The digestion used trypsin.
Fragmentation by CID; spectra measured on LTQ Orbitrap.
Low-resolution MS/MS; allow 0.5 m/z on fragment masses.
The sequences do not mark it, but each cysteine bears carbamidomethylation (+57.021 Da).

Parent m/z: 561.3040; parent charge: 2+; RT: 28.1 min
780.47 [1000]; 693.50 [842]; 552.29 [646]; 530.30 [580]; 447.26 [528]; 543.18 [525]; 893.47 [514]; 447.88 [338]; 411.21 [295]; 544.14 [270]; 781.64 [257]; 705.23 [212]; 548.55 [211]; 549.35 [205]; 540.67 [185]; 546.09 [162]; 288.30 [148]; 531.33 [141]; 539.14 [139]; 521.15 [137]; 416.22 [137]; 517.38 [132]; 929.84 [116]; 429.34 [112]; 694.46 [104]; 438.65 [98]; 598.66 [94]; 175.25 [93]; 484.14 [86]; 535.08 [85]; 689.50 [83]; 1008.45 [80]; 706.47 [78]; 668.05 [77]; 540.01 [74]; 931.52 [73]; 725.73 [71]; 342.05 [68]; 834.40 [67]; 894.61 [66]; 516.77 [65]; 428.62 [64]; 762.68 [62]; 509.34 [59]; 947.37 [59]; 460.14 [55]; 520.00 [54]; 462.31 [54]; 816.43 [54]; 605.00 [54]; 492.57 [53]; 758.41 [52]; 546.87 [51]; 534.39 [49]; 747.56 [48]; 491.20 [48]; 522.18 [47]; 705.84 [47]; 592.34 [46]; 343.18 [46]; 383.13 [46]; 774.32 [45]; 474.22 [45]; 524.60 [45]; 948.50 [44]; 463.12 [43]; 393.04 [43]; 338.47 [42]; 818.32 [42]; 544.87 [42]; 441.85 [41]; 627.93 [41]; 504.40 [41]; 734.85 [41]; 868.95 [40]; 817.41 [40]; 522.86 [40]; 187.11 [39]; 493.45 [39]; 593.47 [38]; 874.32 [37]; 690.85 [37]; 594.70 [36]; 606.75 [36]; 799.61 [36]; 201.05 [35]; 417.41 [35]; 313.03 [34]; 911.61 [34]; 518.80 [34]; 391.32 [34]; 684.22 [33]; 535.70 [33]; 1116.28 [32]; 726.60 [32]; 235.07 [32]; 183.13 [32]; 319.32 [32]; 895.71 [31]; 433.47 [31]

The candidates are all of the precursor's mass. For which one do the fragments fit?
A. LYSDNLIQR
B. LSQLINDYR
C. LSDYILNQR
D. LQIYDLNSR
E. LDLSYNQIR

E, that is, LDLSYNQIR. b and y ions that find a matching peak: 8 for A, 7 for B, 9 for C, 4 for D and 16 for E.

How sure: 0.99
Peak annotations: 780.47 (y6); 693.50 (y5); 552.29 (parent-H2O 2+); 530.30 (y4); 447.26 (y7 2+); 893.47 (y7); 411.21 (b4-H2O); 781.64 (y6 M+1); 288.30 (y2); 531.33 (y4 M+1); 416.22 (y3); 429.34 (b4); 694.46 (y5 M+1); 175.25 (y1); 689.50 (b6-NH3); 1008.45 (y8); 834.40 (b7); 894.61 (y7 M+1); 816.43 (b7-H2O); 592.34 (b5); 417.41 (y3 M+1)